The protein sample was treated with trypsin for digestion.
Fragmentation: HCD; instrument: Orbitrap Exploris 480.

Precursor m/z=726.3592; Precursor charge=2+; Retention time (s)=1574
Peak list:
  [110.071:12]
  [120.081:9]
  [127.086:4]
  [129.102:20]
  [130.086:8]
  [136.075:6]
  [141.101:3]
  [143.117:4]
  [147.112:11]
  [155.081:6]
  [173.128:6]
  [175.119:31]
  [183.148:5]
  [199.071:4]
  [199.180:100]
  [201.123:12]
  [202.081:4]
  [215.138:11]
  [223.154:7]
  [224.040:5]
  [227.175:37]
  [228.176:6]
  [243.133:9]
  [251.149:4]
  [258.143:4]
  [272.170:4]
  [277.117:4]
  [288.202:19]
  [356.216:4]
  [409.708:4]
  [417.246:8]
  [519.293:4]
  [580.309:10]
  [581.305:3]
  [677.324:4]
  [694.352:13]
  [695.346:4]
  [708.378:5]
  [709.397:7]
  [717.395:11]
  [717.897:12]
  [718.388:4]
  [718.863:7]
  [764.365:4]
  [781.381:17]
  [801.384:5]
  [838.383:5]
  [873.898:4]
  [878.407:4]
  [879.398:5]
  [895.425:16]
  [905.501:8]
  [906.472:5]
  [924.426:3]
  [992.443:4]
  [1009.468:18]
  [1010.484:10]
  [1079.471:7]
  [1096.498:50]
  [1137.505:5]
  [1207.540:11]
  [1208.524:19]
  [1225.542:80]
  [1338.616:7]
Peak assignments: 136.075 [immonium Y] | 175.119 [y1] | 199.180 [a2] | 202.081 [int(SN)] | 215.138 [int(IE-CO)] | 227.175 [b2] | 243.133 [int(IE)] | 288.202 [y2] | 356.216 [b3] | 417.246 [y3] | 580.309 [y4] | 677.324 [y5-NH3] | 694.352 [y5] | 764.365 [y6-NH3] | 781.381 [y6] | 878.407 [y7-NH3] | 895.425 [y7] | 992.443 [y8-NH3] | 1009.468 [y8] | 1079.471 [y9-NH3] | 1096.498 [y9] | 1207.540 [y10-H2O] | 1208.524 [y10-NH3] | 1225.542 [y10] | 1338.616 [y11]
Top hit: IIESNNSNYELR
Estimated probability: 0.99
Modified residues: none | Chemical formula: C61H98N18O23 | Calculated mass: 1450.7052 Da | Precursor mass error: -0.9 ppm | Backbone bonds with an ion: 11 of 11 | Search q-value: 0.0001 | Neutral mass: 1450.704 Da | Residues whose order the peaks leave open: none